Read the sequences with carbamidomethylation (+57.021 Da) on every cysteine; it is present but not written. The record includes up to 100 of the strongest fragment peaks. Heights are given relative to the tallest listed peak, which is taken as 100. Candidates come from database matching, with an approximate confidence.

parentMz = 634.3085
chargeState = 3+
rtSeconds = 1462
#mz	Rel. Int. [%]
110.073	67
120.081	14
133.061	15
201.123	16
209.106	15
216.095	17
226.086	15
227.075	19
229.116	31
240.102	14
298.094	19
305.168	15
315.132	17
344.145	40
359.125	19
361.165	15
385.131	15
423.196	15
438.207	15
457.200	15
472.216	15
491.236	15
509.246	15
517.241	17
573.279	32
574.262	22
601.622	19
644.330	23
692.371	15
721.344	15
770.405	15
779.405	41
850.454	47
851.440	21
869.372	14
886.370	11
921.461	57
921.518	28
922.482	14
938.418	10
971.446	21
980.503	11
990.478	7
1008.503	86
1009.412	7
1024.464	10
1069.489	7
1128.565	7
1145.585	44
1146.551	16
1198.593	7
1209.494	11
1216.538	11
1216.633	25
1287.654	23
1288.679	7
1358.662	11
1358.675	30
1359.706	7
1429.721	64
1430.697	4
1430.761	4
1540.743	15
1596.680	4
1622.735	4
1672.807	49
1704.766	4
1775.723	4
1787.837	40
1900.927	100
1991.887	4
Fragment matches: y(5) at 692.371 | y(6) +S at 779.405 | y(7) +A at 850.454 | y(8) +A at 921.461 | y(9) +S at 1008.503 | y(10) +H at 1145.585 | y(10)²⁺ at 573.279 | y(12) +AA at 1287.654 | y(12)²⁺ at 644.330 | y(13) +A at 1358.675 | y(14) +A at 1429.721 | y(16) +DQ at 1672.807 | y(17) +D at 1787.837 | b(2) +LD at 229.116 | b(3) +D at 344.145 | y(10)-NH3 at 1128.565 | y(11)-H2O at 1198.593 | y(15)-NH3 at 1540.743 | b(9)-H2O²⁺ at 438.207 | b(11)-H2O²⁺ at 517.241 | a(2) at 201.123 | internal-DQA at 315.132 | immonium H at 110.073 | immonium F at 120.081
Likeliest peptide: LDDQAAAAHSAASQEIFR
How sure: 0.99
Could also be: -
PTMs: none
Monoisotopic mass: 1899.9075 Da
Intensity explained: 53%
Bond coverage: 12 of 17
Measured neutral mass: 1899.904 Da
Stretches of unproven order: Q14-R18

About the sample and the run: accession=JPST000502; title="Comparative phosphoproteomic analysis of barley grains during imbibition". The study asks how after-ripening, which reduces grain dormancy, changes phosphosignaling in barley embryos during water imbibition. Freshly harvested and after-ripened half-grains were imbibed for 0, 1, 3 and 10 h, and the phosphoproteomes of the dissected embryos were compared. Recorded for this sample: organism: Hordeum vulgare; strain: Golden Promise; material: embryo; extract: phosphopeptide enrichment (HAMMOC, titania). Proteolysis was carried out with trypsin. Instrument = TripleTOF 5600.